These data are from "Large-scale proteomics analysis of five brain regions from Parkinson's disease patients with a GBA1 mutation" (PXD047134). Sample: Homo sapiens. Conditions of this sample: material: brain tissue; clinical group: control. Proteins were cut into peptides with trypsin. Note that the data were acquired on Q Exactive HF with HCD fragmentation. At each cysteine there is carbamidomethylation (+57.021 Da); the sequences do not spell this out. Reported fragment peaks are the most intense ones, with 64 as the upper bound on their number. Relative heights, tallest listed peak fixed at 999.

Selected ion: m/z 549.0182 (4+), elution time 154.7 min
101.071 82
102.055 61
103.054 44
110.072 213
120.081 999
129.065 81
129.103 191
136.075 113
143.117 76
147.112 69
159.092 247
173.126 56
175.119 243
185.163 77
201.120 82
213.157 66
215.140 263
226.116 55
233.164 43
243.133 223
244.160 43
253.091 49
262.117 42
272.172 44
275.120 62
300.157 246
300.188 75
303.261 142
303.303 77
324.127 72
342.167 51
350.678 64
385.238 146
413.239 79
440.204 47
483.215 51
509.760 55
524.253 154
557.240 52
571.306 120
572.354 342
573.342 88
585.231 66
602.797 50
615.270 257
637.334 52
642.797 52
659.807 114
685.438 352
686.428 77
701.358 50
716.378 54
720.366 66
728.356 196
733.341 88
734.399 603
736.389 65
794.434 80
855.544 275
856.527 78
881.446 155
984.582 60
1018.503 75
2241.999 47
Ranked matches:
1. AGDKENIFNADHFPLWYR (confidence 0.99)
Elemental formula: C102H141N27O28
Calculated monoisotopic mass: 2192.0439 Da
Share of listed intensity explained: 49%
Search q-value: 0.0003
Protein: Voltage-dependent calcium channel subunit alpha-2/delta-3 (CACNA2D3, Q8IZS8)
Residues: 754-771
Order taken from the database: A1-G2, D3-N6, A10-D11, W16-Y17
Peak annotations:
a2 101.071
immonium E 102.055
immonium H 110.072
immonium F 120.081
b2 129.065
immonium Y 136.075
immonium W 159.092
y1 175.119
DH internal 253.091
FN internal 262.117
ADH internal 324.127
b5-H2O 483.215
y7²⁺ 509.760
y3 524.253
y9²⁺ 602.797
b6 615.270
y4 637.334
y10²⁺ 659.807
b7 728.356
y11²⁺ 733.341
y5 734.399
y6 881.446
y7 1018.503